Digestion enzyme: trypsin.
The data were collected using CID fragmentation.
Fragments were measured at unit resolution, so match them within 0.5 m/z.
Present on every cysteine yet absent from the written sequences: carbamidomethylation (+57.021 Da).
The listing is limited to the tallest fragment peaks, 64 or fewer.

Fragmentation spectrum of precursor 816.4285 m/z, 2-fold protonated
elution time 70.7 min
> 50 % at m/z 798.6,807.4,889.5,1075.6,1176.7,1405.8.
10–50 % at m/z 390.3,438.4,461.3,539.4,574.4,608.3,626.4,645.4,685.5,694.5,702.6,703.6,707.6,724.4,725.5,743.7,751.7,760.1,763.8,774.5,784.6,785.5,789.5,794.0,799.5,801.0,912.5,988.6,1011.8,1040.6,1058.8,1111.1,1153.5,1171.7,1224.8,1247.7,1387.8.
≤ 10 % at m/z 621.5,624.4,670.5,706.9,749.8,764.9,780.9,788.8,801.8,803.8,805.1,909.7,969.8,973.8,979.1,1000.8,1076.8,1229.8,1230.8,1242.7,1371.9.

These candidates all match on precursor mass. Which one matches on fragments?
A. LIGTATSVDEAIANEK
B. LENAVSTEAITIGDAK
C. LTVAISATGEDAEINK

Which one? A, LIGTATSVDEAIANEK.

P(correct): 99%
Peak labels: {"y3": 390.3, "b5-H2O": 438.4, "y4": 461.3, "b6-H2O": 539.4, "y5": 574.4, "y12++": 624.4, "b7-H2O": 626.4, "y6": 645.4, "y14++": 703.6, "b8-H2O": 725.5, "y15++": 760.1, "y7": 774.5, "p-H2O++": 807.4, "y8": 889.5, "y9": 988.6, "b11-H2O": 1040.6, "y10": 1075.6, "y10 isotope": 1076.8, "b12": 1171.7, "y11": 1176.7, "b13-H2O": 1224.8, "y12-H2O": 1229.8, "y12-NH3": 1230.8, "b13": 1242.7, "y12": 1247.7, "y14": 1405.8}